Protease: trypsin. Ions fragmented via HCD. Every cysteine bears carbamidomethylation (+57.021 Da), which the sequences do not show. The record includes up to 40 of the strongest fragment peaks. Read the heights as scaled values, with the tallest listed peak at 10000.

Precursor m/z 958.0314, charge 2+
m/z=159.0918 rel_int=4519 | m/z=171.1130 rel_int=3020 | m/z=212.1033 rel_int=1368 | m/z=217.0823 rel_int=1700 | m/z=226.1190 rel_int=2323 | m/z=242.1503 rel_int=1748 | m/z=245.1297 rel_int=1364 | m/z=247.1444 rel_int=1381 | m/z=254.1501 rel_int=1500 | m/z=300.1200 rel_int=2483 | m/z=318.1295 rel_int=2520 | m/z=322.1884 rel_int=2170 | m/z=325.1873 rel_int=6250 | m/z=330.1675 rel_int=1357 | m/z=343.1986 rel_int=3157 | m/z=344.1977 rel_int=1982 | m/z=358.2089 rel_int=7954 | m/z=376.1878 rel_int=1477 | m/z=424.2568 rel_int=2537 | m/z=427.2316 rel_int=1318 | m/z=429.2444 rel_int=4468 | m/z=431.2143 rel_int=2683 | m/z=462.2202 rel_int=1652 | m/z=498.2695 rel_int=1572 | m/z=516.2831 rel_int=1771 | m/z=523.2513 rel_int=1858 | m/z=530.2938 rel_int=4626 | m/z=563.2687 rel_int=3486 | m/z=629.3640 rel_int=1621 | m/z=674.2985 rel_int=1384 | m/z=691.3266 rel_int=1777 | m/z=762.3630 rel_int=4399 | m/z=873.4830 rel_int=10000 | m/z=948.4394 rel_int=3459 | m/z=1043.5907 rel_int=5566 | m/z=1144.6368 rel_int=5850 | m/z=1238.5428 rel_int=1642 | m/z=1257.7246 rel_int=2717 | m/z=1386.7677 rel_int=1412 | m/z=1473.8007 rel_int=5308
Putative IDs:
1) VAATVSELTGLPFVTAPNK - 99%
Calculated mass: 1914.0462 Da | Error: +1.1 ppm | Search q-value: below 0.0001 | Measured neutral mass: 1914.048 Da | Order taken from the database: V1-A2, G10-L11, P12-F13, P17-K19
Marked peaks: 358.2089: y3+; 429.2444: y4+; 530.2938: y5+; 629.3640: y6+; 873.4830: y8+; 1043.5907: y10+; 1144.6368: y11+; 1257.7246: y12+; 1386.7677: y13+; 1473.8007: y14+; 171.1130: b2+; 242.1503: b3+; 343.1986: b4+; 325.1873: b4-H2O+; 424.2568: b5-H2O+; 212.1033: int. PN; 217.0823: int. SE; 245.1297: int. PF; 247.1444: int. FV; 330.1675: int. SEL; 344.1977: int. PFV; 431.2143: int. SELT; 516.2831: int. PFVTA